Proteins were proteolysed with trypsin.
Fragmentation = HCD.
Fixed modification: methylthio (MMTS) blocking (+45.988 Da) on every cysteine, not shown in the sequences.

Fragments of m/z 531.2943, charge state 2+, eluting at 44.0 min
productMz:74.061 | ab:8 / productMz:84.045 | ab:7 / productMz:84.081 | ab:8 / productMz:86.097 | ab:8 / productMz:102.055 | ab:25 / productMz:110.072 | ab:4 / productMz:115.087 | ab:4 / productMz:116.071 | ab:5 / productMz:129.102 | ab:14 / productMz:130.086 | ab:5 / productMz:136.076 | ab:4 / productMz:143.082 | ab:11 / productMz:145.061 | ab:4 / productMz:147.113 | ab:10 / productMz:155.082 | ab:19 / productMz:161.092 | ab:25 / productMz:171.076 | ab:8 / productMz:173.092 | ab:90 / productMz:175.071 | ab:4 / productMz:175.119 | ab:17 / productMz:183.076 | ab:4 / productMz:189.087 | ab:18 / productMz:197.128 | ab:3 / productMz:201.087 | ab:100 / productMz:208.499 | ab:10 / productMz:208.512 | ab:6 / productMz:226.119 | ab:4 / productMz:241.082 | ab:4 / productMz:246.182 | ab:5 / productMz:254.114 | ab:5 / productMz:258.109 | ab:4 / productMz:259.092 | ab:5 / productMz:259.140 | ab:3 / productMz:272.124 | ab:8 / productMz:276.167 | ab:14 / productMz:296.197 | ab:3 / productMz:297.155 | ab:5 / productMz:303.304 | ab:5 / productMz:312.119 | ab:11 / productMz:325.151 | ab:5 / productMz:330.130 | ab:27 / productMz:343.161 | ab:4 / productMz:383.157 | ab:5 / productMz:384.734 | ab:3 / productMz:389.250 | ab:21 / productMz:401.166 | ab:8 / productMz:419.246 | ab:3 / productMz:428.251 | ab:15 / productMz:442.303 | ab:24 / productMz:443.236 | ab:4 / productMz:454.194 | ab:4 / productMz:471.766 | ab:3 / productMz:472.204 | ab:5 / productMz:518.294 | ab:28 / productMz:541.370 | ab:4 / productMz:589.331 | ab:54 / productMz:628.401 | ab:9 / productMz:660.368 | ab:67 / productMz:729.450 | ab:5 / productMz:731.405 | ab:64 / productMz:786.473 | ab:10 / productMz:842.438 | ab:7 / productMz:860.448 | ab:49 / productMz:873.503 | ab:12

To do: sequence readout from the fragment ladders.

Neutral precursor mass: 1060.574 Da, from m/z 531.2943 at charge 2+.

From a start of water plus a proton (19.018), the y ions read from the C-terminal end:
y1 147.113: +128.095 = K
y2 246.182: +99.069 = V
y4 442.303: +196.121 = perhaps P + V (order unknown)
y5 541.370: +99.067 = V
y6 628.401: +87.031 = S
y7 729.450: +101.049 = T
y8 786.473: +57.023 = G
y9 873.503: +87.030 = S
Going from the last y ion to the whole peptide (MH+): 188.08 = perhaps G + M, or S + T (order unknown)

Putting the steps together: <188.08>SGTSV<196.121>VK. This is not a full sequence.

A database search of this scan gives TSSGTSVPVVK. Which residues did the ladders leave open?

188.08 = TS (calculated 188.080)
196.121 = PV (calculated 196.121)
The peptide's calculated mass is 1060.576 Da.

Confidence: secure, 99%
Annotated peaks: y1 147.113, y2 246.182, y4 442.303, y5 541.370, y6 628.401, y7 729.450, y8 786.473, y9 873.503, b2 189.087, y1-H2O 129.102, y1-NH3 130.086, y8-H2O(2+) 384.734, y9-H2O(2+) 428.251, y10-H2O(2+) 471.766, b2-H2O 171.076, b3-H2O 258.109, a1 74.061, a2 161.092, immonium K-NH3 84.081